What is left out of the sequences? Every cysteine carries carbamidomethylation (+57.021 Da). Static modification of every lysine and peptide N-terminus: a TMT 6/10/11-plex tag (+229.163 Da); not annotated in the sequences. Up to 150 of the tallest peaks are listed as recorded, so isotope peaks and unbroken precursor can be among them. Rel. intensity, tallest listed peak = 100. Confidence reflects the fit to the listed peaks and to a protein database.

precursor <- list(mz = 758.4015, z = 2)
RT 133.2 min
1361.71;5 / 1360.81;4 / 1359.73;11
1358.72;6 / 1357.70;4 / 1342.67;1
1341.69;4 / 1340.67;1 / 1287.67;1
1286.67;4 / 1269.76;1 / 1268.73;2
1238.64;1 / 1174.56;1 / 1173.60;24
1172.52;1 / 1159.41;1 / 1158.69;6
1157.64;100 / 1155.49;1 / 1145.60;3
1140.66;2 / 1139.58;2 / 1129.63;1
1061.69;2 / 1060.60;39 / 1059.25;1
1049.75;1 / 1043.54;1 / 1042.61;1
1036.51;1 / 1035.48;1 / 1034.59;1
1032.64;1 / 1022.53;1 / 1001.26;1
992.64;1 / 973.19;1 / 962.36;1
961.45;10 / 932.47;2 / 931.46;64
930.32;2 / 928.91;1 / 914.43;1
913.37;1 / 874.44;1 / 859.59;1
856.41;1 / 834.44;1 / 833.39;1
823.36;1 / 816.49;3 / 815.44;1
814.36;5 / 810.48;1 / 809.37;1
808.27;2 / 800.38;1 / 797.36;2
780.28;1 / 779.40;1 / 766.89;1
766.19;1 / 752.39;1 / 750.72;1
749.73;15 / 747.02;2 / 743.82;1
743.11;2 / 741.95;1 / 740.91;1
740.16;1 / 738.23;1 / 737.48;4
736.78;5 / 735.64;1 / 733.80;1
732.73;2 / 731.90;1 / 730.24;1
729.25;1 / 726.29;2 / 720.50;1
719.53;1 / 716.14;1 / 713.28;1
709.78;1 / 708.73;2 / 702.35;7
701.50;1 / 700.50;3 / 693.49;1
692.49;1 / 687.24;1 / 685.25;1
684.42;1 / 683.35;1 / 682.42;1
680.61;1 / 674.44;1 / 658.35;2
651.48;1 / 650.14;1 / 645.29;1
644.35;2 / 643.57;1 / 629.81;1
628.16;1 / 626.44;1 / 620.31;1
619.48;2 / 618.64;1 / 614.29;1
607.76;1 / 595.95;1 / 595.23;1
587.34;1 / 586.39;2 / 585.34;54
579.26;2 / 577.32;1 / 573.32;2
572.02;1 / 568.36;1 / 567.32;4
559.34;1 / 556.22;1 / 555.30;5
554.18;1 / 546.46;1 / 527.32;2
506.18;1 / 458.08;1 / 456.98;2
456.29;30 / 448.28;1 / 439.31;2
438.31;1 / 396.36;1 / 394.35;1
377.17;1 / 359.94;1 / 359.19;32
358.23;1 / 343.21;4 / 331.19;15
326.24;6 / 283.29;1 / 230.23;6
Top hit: EPVFNDELPAR
Probability: 99%
Modifications: only the fixed ones; Calculated monoisotopic mass: 1514.7932 Da; Share of listed intensity explained: 75%; Bonds covered: 8 of 10; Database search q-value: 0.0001; Measured neutral mass: 1514.788 Da; Stretches of unproven order: E7-L8, P9-A10
Assignments: 343.21 [y_3], 585.34 [y_5], 700.50 [y_6], 814.36 [y_7], 961.45 [y_8], 1060.60 [y_9], 1157.64 [y_10], 579.26 [y_10 2+], 359.19 [b_1], 555.30 [b_3], 702.35 [b_4], 816.49 [b_5], 931.46 [b_6], 1173.60 [b_8], 1341.69 [b_10], 326.24 [y_3-NH3], 439.31 [y_4-NH3], 567.32 [y_5-H2O], 331.19 [a_1], 1145.60 [a_8], 456.29 [b_2 or y_4], 749.73 [prec-H2O 2+], 556.22 [b_3 isotope], 586.39 [y_5 isotope], 701.50 [y_6 isotope], 815.44 [y_7 isotope], 932.47 [b_6 isotope], 962.36 [y_8 isotope], 1061.69 [y_9 isotope], 1158.69 [y_10 isotope], 1174.56 [b_8 isotope], 1342.67 [b_10 isotope]

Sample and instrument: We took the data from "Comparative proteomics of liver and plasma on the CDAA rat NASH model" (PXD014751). This sample is of Rattus norvegicus origin. Recorded for this sample: strain: Han Wistar (RjHan:WI); time: 12 weeks on diet; diet: CDAA and CSAA animals mixed in one TMT plex. The digestion used trypsin. Spectra were recorded on Orbitrap Fusion Lumos using CID fragmentation. Fragments were measured at unit resolution, so match them within 0.5 m/z.